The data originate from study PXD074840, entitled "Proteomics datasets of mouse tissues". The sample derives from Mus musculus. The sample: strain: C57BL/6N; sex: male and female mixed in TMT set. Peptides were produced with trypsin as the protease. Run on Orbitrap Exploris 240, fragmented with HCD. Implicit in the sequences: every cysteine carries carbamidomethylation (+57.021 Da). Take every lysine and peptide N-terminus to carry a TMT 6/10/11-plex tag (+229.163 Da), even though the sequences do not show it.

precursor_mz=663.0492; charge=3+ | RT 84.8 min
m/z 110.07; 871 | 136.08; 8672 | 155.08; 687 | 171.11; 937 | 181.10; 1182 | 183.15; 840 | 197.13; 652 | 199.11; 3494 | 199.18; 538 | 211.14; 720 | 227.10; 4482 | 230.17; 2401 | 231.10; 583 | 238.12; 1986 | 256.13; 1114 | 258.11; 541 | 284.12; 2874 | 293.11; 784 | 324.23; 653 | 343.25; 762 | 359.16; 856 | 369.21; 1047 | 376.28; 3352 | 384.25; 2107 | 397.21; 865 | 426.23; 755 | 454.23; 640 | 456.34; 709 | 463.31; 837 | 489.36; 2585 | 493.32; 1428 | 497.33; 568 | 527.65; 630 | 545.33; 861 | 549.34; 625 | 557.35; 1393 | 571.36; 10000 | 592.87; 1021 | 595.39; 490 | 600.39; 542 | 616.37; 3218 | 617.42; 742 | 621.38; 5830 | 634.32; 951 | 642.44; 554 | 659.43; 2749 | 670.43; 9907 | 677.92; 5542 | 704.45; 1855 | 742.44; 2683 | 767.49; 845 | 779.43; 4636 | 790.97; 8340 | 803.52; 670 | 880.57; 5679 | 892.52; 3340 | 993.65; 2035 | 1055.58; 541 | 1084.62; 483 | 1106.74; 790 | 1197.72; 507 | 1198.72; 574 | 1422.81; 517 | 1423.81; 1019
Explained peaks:
immonium Y 136.08
tag ion 230.17
y1 376.28
y2 489.36
b3 545.33
y3-NH3 600.39
b4 616.37
y3 617.42
y4 704.45
b5 779.43
y5 803.52
b6 892.52
b7 1055.58
Candidate peptides:
* MLAAYLYEVSQLK: 0.99
Mods: only the fixed ones; Molecular formula: C87[13C]8H153N17[15N]2O24S; Error: -0.4 ppm; Bonds covered: 10 of 12; From protein: Cytosolic non-specific dipeptidase (Cndp2, Q9D1A2); Species: Mus musculus; Measured neutral mass: 1986.126 Da; Order taken from the database: M1-A3